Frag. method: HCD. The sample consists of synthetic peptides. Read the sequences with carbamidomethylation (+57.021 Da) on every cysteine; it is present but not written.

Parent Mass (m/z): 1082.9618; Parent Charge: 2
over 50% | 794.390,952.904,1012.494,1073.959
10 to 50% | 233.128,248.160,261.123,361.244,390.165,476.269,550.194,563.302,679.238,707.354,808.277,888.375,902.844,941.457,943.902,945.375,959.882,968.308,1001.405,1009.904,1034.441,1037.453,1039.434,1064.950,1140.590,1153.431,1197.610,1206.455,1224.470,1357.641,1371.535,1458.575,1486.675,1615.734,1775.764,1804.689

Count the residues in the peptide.
A total of 19 residues.

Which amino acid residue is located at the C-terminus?
The residue is lysine (K).

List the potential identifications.
PYECEECGKAFSGSSDLTK
Assignment confidence: firm
Other contenders: none

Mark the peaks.
y2+ at 248.160, y3+ at 361.244, y4+ at 476.269, y5+ at 563.302, y7+ at 707.354, y8+ at 794.390, y9+ at 941.457, y10+ at 1012.494, y11+ at 1140.590, y12+ at 1197.610, y13+ at 1357.641, y14+ at 1486.675, y15+ at 1615.734, y16+ at 1775.764, y16++ at 888.375, y17++ at 952.904, y18++ at 1034.441, b2+ at 261.123, b3+ at 390.165, b4+ at 550.194, b5+ at 679.238, b6+ at 808.277, b7+ at 968.308, b9+ at 1153.431, b10+ at 1224.470, b11+ at 1371.535, b12+ at 1458.575, b16+ at 1804.689, b16++ at 902.844, b18++ at 1009.904, y17-H2O++ at 943.902, b10-H2O+ at 1206.455, b18-NH3++ at 1001.405, a2+ at 233.128, precursor-H2O++ at 1073.959